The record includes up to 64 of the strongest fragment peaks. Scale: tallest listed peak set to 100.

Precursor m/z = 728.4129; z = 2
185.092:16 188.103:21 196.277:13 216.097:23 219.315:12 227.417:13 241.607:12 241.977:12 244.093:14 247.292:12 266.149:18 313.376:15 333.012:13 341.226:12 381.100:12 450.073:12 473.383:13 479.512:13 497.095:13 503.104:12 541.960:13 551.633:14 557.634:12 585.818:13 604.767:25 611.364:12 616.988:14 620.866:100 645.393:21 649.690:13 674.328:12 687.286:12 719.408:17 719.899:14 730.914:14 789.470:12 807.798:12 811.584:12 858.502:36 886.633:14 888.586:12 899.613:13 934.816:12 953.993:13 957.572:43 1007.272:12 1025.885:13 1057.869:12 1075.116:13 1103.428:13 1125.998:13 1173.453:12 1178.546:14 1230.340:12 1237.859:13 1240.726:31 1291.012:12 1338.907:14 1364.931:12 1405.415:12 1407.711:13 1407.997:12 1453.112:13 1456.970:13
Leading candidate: NTPSVVNVTNLAVK
Chance of being right: 0.90
Competing matches: -
Formula: C63H110N18O21; Monoisotopic mass: 1454.8093 Da; Error: +1.3 ppm; Share of listed intensity explained: 30%; Bonds covered: 4 of 13; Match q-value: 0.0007; Protein's organism: Chlamydomonas reinhardtii; Observed mass: 1454.811 Da
Peaks accounted for: a2 at 188.103, b2 at 216.097, y12 2+ at 620.866, y6 at 645.393, p-H2O 2+ at 719.408, p-NH3 2+ at 719.899, y8 at 858.502, y9 at 957.572, y12 at 1240.726

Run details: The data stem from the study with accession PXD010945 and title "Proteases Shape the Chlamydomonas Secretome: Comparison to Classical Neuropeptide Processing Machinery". Sample from Chlamydomonas reinhardtii. Recorded for this sample: material: soluble secretome of mating gametes; extract: SDS-PAGE gel slice, tryptic digest. enzyme=trypsin. Recorded on Orbitrap Fusion.